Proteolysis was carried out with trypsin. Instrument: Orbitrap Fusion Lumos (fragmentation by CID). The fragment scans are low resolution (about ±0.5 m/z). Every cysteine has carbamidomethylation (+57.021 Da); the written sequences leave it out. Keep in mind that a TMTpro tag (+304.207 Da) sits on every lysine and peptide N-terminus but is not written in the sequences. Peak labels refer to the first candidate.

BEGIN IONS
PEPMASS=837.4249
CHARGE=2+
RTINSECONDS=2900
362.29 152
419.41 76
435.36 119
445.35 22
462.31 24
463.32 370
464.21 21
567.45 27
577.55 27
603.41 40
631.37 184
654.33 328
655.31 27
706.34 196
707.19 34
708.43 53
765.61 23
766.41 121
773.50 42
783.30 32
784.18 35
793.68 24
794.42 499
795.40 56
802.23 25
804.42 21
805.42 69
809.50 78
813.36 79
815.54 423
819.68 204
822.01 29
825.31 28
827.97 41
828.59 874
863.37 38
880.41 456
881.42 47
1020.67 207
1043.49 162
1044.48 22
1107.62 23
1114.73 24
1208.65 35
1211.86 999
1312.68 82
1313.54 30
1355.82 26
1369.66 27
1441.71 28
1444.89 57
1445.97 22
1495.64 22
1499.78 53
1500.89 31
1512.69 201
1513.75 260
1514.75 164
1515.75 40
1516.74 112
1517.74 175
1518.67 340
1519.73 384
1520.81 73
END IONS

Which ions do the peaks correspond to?
362.29 is b1, 435.36 is a2, 445.35 is b2-18, 463.32 is b2, 464.21 is b2 iso1, 567.45 is y5, 603.41 is a4, 631.37 is b4, 654.33 is y6, 655.31 is y6 iso1, 766.41 is a5 or y7-17, 783.30 is y7, 794.42 is b5, 795.40 is b5 iso1, 828.59 is prec-18^2, 863.37 is y8-17, 880.41 is y8, 881.42 is y8 iso1, 1020.67 is b7, 1043.49 is y9, 1044.48 is y9 iso1, 1107.62 is b8, 1208.65 is b9, 1312.68 is y12, 1313.54 is y12 iso1, 1355.82 is b10, 1499.78 is b12, 1500.89 is b12 iso1

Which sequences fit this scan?
GTPAYPESTFGSR - 99%

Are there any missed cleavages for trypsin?
Missed cleavages: none.

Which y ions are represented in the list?
y5, y6, y7, y8, y9 and y12.

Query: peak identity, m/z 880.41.
m/z 880.41 is y8: the last 8 residues (PESTFGSR), charge 1+.